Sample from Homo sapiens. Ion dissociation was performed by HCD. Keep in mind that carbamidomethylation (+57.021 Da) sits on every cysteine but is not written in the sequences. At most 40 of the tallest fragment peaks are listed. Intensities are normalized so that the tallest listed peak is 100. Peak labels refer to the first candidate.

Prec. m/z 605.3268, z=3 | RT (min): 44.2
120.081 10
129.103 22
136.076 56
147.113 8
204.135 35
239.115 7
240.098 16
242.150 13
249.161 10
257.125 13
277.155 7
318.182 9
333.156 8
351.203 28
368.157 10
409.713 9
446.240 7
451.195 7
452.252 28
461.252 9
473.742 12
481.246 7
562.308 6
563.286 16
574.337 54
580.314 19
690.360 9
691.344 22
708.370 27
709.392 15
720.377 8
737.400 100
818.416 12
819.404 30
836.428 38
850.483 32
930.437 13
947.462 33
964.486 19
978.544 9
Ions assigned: y_1 +K 147.113, y_2 +G 204.135, y_3 +F 351.203, y_4 +T 452.252, y_5 +Q 580.314, y_6 +Q 708.370, y_7 +Q 836.428, y_8 +Q 964.486, b_4 461.252, b_5 +L 574.337, b_6 +Y 737.400, b_7 +L 850.483, b_8 +Q 978.544, y_1-H2O 129.103, y_5-NH3 563.286, y_6-H2O 690.360, y_6-NH3 691.344, y_7-H2O 818.416, y_7-NH3 819.404, y_7-H2O²⁺ 409.713, y_8-NH3 947.462, y_8-H2O²⁺ 473.742, b_6-NH3 720.377, internal LQ 242.150, internal LY-CO 249.161, internal QQ 257.125, internal LY 277.155, internal GFL 318.182, internal QGF 333.156, internal QGFL 446.240, internal GFLY 481.246, imm(F) 120.081, imm(Y) 136.076
Shortlist:
  KQGFLYLQQQQTFGK (99%)
Elemental formula: C84H128N22O23 | Theoretical neutral mass: 1812.9523 Da | Bonds covered: 11 of 14 | Source protein: Docking protein 2 (DOK2, O60496) | Precursor neutral mass: 1812.959 Da | Order not fixed by the main ion series: K1-F4